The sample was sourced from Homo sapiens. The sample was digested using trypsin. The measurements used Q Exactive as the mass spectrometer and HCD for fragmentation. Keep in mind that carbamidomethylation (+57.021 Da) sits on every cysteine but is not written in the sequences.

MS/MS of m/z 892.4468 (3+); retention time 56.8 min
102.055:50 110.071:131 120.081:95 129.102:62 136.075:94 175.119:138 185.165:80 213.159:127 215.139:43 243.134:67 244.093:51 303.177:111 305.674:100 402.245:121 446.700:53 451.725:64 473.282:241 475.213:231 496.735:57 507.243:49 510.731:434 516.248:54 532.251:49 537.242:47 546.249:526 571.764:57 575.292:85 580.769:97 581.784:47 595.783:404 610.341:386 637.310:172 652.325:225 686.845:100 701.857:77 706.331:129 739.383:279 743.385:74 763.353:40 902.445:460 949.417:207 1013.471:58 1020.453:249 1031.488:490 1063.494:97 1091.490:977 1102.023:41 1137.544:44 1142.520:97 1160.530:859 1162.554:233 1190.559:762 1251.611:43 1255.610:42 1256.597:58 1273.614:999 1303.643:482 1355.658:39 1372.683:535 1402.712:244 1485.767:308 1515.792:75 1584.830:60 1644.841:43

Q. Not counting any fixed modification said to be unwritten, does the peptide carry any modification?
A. No modification to report.

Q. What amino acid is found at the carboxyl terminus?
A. R = arginine.

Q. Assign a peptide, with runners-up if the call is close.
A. RDGFVMGEGAAVLVLEEYEHAVQR
Match confidence: 99%

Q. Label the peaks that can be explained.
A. {"immonium E": 102.055, "immonium H": 110.071, "immonium F": 120.081, "immonium Y": 136.075, "y1": 175.119, "internal-VL-28": 185.165, "internal-VL": 213.159, "internal-LE-28": 215.139, "internal-LE": 243.134, "internal-GEG": 244.093, "y2": 303.177, "y5^2": 305.674, "y3": 402.245, "b8^2": 446.700, "y7^2": 451.725, "y4": 473.282, "b9^2": 475.213, "y8-18^2": 507.243, "b10^2": 510.731, "y8^2": 516.248, "b11-18^2": 537.242, "b11^2": 546.249, "y9-18^2": 571.764, "b5": 575.292, "y9^2": 580.769, "b12^2": 595.783, "y5": 610.341, "y10^2": 637.310, "b13^2": 652.325, "y11^2": 686.845, "b14^2": 701.857, "b6": 706.331, "y6": 739.383, "y12^2": 743.385, "b7": 763.353, "y7": 902.445, "b9": 949.417, "y8-18": 1013.471, "b10": 1020.453, "y8": 1031.488, "a11": 1063.494, "b11": 1091.490, "b20^2": 1102.023, "b21^2": 1137.544, "y9-18": 1142.520, "y9": 1160.530, "b12": 1190.559, "y10-18": 1255.610, "y10-17": 1256.597, "y10": 1273.614, "b13": 1303.643, "y11-17": 1355.658, "y11": 1372.683, "b14": 1402.712, "y12": 1485.767, "b15": 1515.792, "y13": 1584.830, "b16": 1644.841}